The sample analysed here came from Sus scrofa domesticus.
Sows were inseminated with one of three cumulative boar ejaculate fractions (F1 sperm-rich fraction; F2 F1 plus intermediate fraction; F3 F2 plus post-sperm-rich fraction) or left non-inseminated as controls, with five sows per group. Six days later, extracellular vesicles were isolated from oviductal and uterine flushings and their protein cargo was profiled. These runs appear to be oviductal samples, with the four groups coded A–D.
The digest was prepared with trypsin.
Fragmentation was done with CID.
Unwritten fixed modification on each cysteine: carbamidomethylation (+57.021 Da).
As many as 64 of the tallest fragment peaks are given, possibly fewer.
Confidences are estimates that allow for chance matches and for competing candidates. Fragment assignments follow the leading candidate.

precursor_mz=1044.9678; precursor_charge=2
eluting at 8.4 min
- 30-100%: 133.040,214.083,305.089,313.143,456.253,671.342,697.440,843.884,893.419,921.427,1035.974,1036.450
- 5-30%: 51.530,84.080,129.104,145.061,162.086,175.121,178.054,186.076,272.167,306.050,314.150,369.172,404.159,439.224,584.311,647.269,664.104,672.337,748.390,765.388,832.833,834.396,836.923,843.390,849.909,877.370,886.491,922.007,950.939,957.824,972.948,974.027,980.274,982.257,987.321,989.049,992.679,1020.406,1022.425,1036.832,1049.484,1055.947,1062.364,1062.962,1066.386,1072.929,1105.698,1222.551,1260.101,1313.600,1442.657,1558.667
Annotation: {"175.121": "y1 +R", "272.167": "y2 +P", "456.253": "y4 +PS", "584.311": "y5 +Q", "671.342": "y6 +S", "834.396": "y7 +Y", "921.427": "y8 +S", "1049.484": "y9 +Q", "1313.600": "y11 +TY", "1442.657": "y12 +E", "843.390": "y14^2 +KD", "972.948": "y16^2 +CV", "145.061": "b2 +SG", "305.089": "b3 +C", "404.159": "b4 +V", "647.269": "b6 +KD", "877.370": "b8 +ET", "439.224": "y4-NH3", "1022.425": "b9-H2O", "1035.974": "parent-H2O^2", "1036.450": "parent-NH3^2", "84.080": "K-NH3 immonium", "843.884": "y14^2 13C"}
Likeliest peptide: SGCVKDETYQSYSQPSPR
Reliability: very high, 99%
Modifications: only the fixed ones | Chemical formula: C87H133N25O33S | Error: -0.4 ppm | Explained intensity: 43% | Bonds covered: 14 of 17 | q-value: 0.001 | Observed mass: 2087.921 Da | Stretches of unproven order: S1-G2, K5-D6, P15-S16